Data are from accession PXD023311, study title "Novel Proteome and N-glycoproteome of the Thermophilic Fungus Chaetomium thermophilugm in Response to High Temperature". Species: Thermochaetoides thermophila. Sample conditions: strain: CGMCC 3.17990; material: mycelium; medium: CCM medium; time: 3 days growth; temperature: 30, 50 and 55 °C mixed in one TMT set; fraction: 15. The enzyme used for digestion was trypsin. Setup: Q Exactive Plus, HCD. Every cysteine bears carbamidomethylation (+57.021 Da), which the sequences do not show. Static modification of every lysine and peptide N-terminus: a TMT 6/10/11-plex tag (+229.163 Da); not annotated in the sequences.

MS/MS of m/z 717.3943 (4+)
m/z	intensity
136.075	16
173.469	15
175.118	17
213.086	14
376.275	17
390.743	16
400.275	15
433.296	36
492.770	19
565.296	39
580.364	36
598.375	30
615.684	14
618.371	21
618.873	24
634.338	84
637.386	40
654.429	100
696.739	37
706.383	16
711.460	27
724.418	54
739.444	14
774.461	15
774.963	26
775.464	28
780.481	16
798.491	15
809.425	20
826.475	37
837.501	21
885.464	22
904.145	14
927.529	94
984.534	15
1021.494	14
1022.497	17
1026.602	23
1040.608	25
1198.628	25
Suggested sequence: VAPTLSEVQESDLEVLTGDPLGLVR (fairly confident)
Modifications: only the fixed ones | Formula: C123[13C]4H213N30[15N]O43 | Share of listed intensity explained: 39% | Bond coverage: 10 of 24 | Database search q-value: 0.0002 | Protein's organism: Chaetomium thermophilum | Precursor neutral mass: 2865.548 Da
Marked peaks: 175.12 y1+ | 400.28 b2+ | 580.36 b4-H2O+ | 598.38 b4+ | 654.43 y6+ | 711.46 b5+ | 780.48 b6-H2O+ | 798.49 b6+ | 826.48 y8+ | 927.53 b7+ | 1026.60 b8+ | 1040.61 y10+